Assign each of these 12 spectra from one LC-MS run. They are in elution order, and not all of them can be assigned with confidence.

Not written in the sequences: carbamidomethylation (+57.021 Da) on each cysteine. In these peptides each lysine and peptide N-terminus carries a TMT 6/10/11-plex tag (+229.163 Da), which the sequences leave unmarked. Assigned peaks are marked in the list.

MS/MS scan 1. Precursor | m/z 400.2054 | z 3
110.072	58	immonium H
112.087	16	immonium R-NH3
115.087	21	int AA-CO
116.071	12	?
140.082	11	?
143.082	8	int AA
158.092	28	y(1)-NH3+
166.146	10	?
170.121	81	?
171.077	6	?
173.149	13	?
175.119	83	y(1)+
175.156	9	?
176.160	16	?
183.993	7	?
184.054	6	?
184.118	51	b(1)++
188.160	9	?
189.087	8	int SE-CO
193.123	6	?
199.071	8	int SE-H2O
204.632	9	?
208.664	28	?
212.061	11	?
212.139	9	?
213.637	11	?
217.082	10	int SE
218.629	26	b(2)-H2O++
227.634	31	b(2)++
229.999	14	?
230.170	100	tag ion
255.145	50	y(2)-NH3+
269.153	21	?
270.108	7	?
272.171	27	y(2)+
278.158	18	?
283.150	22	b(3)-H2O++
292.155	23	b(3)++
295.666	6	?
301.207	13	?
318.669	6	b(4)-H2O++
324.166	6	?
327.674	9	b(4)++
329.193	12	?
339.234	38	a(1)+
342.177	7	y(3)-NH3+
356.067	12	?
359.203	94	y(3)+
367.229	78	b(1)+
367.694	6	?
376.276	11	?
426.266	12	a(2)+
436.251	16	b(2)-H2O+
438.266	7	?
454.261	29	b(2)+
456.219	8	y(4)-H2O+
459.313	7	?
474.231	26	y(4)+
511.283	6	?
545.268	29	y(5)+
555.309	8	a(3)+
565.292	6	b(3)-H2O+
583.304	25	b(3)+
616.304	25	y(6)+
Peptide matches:
1) HSEAADSPR, probability 99%
Monoisotopic mass: 1197.5941 Da
Precursor error: +0.2 ppm
Cleavages seen: 8 of 8

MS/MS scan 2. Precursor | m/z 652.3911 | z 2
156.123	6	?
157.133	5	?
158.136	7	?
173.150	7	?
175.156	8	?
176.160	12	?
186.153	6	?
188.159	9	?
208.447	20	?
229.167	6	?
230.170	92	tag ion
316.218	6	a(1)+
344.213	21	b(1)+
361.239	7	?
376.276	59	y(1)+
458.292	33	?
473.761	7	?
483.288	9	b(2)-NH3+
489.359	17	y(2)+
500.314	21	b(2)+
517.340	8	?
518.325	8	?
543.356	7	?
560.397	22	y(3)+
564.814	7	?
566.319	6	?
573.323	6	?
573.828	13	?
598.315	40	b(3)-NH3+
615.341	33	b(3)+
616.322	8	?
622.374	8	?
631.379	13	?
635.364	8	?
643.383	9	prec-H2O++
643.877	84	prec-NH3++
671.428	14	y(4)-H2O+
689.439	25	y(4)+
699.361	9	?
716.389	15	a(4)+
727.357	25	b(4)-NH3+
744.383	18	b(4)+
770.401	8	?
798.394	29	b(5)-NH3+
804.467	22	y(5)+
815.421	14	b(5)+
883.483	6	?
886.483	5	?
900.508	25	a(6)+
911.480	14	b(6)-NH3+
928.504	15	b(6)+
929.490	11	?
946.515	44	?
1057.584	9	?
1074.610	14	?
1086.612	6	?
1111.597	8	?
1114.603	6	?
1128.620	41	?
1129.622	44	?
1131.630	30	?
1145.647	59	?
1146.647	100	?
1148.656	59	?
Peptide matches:
1) NRDEAIK, probability 99%
Monoisotopic mass: 1302.7661 Da
Precursor error: +1.2 ppm
Cleavages seen: 6 of 6

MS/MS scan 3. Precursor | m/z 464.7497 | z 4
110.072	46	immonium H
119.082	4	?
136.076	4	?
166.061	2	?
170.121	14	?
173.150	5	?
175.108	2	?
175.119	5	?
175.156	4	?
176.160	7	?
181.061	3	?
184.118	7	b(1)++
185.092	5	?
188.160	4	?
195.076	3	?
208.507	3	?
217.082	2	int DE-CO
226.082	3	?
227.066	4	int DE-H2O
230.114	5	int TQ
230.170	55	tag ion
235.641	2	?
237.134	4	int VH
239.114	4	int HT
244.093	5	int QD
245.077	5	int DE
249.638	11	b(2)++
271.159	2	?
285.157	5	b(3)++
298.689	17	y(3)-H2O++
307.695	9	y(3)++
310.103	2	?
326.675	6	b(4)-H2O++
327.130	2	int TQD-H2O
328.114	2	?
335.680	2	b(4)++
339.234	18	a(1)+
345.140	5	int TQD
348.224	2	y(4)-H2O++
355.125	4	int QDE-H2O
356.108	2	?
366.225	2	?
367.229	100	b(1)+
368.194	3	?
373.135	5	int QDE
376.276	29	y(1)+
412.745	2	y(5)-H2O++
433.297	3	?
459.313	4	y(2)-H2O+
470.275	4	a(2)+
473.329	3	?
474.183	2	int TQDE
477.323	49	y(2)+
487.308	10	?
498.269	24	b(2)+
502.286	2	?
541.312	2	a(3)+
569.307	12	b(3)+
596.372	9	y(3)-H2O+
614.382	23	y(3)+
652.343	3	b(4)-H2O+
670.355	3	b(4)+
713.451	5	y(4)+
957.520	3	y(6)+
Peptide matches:
1) HMATTQDEVHTK, probability 99%
Monoisotopic mass: 1854.9664 Da
Precursor error: +1.8 ppm
Cleavages seen: 9 of 11

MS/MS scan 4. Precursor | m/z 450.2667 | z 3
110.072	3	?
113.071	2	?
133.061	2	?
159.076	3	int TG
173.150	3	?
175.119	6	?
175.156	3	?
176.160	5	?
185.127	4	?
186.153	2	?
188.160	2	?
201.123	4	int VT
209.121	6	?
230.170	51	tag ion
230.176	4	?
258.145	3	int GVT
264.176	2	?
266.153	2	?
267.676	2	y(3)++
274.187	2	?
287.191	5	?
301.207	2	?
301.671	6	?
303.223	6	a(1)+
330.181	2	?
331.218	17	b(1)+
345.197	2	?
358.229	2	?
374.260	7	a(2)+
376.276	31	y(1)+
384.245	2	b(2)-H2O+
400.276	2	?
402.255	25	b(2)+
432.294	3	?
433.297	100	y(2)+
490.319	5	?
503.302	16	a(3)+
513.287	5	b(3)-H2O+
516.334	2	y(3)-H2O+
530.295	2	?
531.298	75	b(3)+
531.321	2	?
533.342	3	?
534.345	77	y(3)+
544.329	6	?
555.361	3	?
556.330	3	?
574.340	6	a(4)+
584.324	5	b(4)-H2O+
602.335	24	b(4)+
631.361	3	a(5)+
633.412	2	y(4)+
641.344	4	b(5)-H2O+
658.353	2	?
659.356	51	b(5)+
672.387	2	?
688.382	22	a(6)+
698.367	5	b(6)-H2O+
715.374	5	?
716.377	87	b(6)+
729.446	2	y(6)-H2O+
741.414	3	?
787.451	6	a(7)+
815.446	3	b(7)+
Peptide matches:
1) TAEAGGVTGK, probability 99%
Monoisotopic mass: 1347.7764 Da
Precursor error: +1.4 ppm
Cleavages seen: 9 of 9

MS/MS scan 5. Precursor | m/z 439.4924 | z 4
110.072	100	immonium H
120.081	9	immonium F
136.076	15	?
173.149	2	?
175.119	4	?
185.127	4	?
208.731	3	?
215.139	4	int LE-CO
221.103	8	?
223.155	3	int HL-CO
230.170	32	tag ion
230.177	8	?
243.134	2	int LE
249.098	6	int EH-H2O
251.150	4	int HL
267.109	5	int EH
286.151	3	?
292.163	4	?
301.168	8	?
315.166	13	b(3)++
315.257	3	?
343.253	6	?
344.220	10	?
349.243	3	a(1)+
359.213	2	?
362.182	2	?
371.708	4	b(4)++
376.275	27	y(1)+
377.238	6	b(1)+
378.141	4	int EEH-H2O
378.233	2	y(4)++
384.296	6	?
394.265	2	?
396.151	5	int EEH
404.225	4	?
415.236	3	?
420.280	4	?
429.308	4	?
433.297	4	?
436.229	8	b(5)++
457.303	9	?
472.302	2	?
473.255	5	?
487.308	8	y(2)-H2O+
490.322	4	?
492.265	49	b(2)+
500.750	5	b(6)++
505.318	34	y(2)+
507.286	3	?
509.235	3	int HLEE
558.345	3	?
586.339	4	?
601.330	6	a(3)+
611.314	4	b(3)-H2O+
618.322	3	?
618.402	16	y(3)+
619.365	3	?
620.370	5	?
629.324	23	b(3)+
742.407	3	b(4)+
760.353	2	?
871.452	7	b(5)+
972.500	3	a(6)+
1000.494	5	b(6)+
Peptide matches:
1) FDHLEEHLEK, probability 99%
Monoisotopic mass: 1753.9405 Da
Precursor error: +0.0 ppm
Cleavages seen: 9 of 9

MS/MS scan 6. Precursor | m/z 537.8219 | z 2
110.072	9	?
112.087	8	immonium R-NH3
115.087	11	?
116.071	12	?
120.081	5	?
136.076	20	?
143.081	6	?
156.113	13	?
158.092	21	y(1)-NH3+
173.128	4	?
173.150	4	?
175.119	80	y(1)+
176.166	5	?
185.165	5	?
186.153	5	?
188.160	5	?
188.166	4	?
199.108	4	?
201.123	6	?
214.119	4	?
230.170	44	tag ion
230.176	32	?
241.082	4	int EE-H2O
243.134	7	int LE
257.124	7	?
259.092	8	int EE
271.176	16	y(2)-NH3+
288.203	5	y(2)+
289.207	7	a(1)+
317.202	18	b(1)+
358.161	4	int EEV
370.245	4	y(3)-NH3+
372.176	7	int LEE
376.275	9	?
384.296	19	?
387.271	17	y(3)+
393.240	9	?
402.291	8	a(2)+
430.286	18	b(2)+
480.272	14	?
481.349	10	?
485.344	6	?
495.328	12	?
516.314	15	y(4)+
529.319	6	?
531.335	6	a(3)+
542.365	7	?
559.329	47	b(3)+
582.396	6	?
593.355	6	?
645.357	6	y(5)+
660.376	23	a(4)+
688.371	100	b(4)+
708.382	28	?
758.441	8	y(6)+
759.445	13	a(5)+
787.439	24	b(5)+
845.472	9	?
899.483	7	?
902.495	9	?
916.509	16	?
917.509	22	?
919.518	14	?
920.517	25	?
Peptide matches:
1) SLEEVLR, probability 60%
2) SIEEVLR, probability 40%
I/L variants: identical fragment masses.

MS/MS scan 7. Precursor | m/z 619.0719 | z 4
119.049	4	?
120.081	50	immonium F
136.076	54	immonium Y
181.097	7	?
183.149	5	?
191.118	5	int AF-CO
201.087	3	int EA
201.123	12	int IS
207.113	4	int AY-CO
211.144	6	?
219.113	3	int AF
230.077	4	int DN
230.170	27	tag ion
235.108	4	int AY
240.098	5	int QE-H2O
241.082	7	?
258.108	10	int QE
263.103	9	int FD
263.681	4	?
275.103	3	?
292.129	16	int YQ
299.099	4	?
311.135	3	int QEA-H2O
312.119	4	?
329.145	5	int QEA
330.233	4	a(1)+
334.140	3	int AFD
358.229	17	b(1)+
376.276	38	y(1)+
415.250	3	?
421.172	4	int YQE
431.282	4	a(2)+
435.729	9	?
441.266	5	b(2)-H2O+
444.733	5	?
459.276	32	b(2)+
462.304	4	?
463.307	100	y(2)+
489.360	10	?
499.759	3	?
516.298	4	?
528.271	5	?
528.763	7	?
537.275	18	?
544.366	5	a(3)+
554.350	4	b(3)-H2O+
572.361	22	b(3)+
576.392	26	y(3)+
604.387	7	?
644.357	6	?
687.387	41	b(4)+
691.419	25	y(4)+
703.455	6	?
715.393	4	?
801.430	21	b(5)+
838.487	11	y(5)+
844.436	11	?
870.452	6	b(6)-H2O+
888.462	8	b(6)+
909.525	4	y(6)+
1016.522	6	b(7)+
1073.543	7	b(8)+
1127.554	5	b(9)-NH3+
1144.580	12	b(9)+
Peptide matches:
1) QTIDNSQGAYQEAFDISK, probability 99%
Monoisotopic mass: 2472.2538 Da
Precursor error: +1.9 ppm
Cleavages seen: 15 of 17

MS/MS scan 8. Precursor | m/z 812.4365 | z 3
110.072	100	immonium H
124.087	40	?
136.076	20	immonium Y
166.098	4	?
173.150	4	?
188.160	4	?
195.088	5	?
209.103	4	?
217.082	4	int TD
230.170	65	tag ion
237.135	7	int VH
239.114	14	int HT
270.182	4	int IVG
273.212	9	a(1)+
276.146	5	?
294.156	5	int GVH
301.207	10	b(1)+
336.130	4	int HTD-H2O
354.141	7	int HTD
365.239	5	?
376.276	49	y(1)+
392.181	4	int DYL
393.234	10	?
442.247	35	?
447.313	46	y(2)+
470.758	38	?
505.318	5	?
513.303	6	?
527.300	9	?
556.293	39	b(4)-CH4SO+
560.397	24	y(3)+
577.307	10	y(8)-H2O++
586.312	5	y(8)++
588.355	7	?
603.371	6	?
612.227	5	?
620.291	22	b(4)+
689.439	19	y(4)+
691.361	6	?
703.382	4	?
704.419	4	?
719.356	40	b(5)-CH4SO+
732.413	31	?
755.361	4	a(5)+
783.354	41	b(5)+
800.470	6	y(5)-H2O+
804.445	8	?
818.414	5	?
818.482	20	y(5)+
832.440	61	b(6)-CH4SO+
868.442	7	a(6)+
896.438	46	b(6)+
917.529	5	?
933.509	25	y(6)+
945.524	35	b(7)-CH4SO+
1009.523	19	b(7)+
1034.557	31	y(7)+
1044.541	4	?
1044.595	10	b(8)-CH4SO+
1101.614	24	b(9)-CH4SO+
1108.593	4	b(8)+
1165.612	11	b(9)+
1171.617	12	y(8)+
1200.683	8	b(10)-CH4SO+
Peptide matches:
1) AM[+15.9949]GDYLIVGVHTDEEIAK, probability 99%
Monoisotopic mass: 2434.2820 Da
Precursor error: +2.3 ppm
Cleavages seen: 15 of 17

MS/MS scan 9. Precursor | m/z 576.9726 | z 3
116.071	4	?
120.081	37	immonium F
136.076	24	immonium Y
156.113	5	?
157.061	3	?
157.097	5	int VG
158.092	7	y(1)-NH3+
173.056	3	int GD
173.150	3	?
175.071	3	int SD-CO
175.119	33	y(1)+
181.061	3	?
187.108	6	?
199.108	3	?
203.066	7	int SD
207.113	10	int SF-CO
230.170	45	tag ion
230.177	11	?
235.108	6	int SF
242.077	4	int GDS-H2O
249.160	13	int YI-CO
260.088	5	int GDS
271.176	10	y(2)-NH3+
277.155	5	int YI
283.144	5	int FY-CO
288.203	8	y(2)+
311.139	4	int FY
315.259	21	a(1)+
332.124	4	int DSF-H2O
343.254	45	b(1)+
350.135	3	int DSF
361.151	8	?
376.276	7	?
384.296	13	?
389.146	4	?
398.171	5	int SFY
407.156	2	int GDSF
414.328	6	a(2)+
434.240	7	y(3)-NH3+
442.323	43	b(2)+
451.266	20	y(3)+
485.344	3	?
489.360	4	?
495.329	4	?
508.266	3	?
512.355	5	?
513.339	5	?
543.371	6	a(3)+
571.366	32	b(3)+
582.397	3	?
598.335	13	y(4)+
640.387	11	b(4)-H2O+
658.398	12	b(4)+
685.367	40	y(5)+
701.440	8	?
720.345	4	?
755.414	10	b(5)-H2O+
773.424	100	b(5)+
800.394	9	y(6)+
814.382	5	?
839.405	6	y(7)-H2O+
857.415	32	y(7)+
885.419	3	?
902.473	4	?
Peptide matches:
1) IVESDVGDSFYIR, probability 99%
Monoisotopic mass: 1727.8933 Da
Precursor error: +1.5 ppm
Cleavages seen: 12 of 12

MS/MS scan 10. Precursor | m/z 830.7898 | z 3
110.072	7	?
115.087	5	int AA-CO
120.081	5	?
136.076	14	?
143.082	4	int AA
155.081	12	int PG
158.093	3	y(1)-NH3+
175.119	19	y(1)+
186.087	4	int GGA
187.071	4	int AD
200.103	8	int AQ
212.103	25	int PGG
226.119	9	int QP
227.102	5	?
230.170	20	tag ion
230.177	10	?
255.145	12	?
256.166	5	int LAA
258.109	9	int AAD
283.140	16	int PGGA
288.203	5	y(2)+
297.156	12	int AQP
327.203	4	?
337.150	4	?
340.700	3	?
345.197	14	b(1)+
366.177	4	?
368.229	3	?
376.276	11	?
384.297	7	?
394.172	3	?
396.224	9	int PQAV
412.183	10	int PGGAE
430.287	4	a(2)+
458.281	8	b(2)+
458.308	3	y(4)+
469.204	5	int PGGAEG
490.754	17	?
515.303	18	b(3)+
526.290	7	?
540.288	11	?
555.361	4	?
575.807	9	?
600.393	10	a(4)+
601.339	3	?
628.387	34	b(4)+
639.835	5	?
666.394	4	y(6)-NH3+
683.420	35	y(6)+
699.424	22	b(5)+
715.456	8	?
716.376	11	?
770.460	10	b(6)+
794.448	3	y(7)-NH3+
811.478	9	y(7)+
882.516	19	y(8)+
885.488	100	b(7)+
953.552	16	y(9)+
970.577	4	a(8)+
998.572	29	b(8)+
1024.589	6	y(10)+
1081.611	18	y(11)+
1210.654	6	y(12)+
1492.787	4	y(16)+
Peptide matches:
1) DLGLAADLPGGAEGAAAQPQAVLR, probability 99%
Monoisotopic mass: 2489.3441 Da
Precursor error: +1.4 ppm
Cleavages seen: 18 of 23

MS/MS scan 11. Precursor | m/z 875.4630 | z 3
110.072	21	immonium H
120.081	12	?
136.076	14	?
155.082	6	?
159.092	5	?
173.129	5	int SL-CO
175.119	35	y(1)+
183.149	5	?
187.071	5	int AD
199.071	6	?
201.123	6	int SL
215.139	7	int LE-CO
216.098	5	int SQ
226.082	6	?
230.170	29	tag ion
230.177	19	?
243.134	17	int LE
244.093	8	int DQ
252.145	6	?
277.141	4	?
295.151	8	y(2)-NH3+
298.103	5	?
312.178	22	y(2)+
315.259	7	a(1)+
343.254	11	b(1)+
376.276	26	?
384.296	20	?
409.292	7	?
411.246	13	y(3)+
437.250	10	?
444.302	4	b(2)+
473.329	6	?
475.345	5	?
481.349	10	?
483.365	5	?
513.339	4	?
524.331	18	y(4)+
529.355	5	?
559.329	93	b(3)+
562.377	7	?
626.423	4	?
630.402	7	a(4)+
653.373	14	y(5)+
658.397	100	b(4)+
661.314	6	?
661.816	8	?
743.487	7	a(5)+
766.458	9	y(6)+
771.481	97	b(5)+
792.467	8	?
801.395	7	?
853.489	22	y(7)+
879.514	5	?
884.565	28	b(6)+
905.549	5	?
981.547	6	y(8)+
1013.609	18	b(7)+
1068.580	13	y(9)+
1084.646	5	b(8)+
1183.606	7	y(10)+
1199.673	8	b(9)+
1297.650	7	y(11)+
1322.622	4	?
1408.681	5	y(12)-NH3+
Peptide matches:
1) LTDVILEADQNDSQSLELVHR, probability 99%
Monoisotopic mass: 2623.3656 Da
Precursor error: +0.6 ppm
Cleavages seen: 20 of 20

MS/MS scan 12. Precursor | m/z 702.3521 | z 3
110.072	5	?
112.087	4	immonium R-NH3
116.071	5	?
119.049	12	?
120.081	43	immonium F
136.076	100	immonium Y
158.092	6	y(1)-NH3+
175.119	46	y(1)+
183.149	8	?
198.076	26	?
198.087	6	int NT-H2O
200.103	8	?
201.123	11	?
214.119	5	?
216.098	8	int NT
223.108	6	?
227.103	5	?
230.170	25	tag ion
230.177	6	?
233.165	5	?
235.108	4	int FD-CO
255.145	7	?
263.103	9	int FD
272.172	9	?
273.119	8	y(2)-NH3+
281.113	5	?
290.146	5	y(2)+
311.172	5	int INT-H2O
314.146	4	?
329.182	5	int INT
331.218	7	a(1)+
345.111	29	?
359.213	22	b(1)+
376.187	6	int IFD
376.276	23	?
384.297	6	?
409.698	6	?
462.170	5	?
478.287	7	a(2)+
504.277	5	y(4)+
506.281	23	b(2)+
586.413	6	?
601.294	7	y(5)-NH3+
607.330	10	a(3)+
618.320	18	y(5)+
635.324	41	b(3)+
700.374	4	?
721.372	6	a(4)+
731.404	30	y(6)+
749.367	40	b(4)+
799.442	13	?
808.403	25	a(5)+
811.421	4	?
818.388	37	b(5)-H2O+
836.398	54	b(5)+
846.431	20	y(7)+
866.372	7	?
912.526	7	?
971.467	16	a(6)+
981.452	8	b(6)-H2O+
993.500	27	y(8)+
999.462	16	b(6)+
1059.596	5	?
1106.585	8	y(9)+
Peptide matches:
1) EFENSYIFDINTIDR, probability 99%
Monoisotopic mass: 2104.0316 Da
Precursor error: +1.4 ppm
Cleavages seen: 13 of 14

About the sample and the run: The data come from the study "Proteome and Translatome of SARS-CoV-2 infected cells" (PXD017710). The sample originates from Homo sapiens. The sample: run type: fraction series; material: cells; fraction: 3. The digesting enzyme was trypsin. Fragmentation: HCD; instrument: Q Exactive HF.